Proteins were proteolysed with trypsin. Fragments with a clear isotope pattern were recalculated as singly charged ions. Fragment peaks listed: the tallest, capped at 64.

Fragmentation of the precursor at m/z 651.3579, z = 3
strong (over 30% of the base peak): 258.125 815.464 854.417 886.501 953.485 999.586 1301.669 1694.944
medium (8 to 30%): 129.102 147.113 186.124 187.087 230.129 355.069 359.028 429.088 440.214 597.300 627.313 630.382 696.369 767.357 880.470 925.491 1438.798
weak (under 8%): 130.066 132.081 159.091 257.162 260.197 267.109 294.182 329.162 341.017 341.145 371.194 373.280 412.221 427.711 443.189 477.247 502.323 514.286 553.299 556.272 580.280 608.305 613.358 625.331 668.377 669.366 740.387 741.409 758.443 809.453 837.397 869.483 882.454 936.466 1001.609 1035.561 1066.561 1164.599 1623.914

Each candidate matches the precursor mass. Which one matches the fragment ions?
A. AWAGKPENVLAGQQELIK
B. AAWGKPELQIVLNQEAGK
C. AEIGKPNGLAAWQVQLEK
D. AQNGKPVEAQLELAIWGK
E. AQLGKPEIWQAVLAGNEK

Choice A (AWAGKPENVLAGQQELIK). The counts of b and y ions that match are 19 for A, 6 for B, 2 for C, 1 for D and 1 for E.

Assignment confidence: near certain
Fragment ions:
147.113: y1
260.197: y2
373.280: y3
502.323: y4
630.382: y5
758.443: y6
815.464: y7
886.501: y8
999.586: y9
1438.798: y13
1623.914: y15
1694.944: y16
258.125: b2
329.162: b3
854.417: b8
427.711: b8++
953.485: b9
477.247: b9++
1066.561: b10
129.102: y1-H2O
613.358: y5-NH3
741.409: y6-NH3
869.483: y8-NH3
837.397: b8-NH3
936.466: b9-NH3
230.129: a2
925.491: a9
186.124: internal-GK
257.162: internal-AGK
341.145: internal-PEN
371.194: internal-QEL
412.221: internal-GKPE
440.214: internal-PENV
443.189: internal-GQQE
553.299: internal-PENVL
159.091: imm W